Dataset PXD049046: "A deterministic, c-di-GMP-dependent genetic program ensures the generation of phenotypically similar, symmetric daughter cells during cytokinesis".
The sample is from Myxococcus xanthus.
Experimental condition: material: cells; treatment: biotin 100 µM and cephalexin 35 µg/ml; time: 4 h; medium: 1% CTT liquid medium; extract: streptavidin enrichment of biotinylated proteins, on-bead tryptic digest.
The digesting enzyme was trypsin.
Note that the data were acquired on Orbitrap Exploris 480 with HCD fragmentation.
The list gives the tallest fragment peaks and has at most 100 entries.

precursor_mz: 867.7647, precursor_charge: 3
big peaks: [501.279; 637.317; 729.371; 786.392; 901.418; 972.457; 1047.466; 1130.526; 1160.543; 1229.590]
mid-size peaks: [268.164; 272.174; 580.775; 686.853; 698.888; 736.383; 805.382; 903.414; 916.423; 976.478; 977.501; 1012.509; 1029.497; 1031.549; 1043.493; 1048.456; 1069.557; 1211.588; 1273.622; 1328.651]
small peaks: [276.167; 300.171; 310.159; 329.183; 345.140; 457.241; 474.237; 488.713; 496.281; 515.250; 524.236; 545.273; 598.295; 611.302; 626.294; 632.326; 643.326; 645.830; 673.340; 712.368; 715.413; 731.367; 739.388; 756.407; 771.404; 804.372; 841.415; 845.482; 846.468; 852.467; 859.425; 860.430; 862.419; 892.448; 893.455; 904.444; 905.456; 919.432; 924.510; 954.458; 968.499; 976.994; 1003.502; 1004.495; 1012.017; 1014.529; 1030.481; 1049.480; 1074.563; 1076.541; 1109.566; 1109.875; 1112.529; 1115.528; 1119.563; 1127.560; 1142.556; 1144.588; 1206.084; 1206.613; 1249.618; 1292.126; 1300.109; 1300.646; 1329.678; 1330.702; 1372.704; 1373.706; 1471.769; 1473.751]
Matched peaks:
m/z 276.167: y2
m/z 501.279: y4
m/z 632.326: y5
m/z 729.371: y6
m/z 786.392: y7
m/z 901.418: y8
m/z 972.457: y9
m/z 1043.493: y10
m/z 1130.526: y11
m/z 1229.590: y12
m/z 1328.651: y13
m/z 474.237: b5
m/z 545.273: b6
m/z 673.340: b7
m/z 804.372: b8
m/z 1047.466: b11
m/z 1160.543: b12
m/z 1273.622: b13
m/z 1372.704: b14
m/z 1471.769: b15
m/z 954.458: y9-H2O
m/z 1112.529: y11-H2O
m/z 1211.588: y12-H2O
m/z 712.368: y14-H2O(2+)
m/z 1119.563: y23-H2O(2+)
m/z 329.183: int(VSAA)
m/z 345.140: int(SAAD)
m/z 1373.706: b14 iso1
Proposed peptide: MITGAAQMDGAILVVSAADGPMPQTR (0.99)
Modified residues: none | Elemental formula: C109H185N31O36S3 | Calculated mass: 2600.2761 Da | Precursor error: -1.5 ppm | Intensity explained: 52%